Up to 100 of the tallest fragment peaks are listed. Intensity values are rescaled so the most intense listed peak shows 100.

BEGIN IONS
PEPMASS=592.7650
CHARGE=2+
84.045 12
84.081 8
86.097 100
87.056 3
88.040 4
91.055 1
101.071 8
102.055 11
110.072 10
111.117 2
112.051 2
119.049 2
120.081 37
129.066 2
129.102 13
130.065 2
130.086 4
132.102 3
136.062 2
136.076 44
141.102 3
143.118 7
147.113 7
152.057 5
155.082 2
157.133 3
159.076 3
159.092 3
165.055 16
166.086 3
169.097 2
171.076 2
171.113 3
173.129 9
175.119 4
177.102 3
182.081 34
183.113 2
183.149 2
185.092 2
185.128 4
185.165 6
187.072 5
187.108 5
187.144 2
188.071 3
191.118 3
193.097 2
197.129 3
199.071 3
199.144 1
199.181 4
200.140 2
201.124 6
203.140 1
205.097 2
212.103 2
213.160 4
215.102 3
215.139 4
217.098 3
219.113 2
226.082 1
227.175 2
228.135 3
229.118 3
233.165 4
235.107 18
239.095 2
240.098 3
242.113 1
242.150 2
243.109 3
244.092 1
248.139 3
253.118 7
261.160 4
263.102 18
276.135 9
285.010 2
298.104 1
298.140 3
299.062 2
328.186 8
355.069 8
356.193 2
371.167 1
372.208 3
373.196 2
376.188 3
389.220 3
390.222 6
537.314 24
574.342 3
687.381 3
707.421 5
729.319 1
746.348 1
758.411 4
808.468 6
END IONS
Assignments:
  182.081 y1
  253.118 y2
  263.102 b2
  376.188 b3
  746.348 b6
  729.319 b6-NH3
  88.040 a1
  235.107 a2
  159.076 internal AD-CO
  187.072 internal AD
  200.140 internal IN-CO
  228.135 internal IN
  233.165 internal FI-CO
  243.109 internal NQ
  261.160 internal FI
  356.193 internal INQ
  371.167 internal NQQ
  84.045 imm Q-NH3
  86.097 imm L/I
  87.056 imm N
  101.071 imm Q
  120.081 imm F
  136.076 imm Y
Call: DFINQQADAY (confidence 0.55)
Neutral mass: 1183.515 Da

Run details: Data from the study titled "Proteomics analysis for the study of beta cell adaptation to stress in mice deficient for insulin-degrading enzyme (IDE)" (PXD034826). Taxonomy: Mus musculus. Conditions of this sample: strain: NOD; material: pancreatic islets. Digestion was done with trypsin. Acquisition was done on timsTOF. Note that fragments of known charge are reported as if singly charged.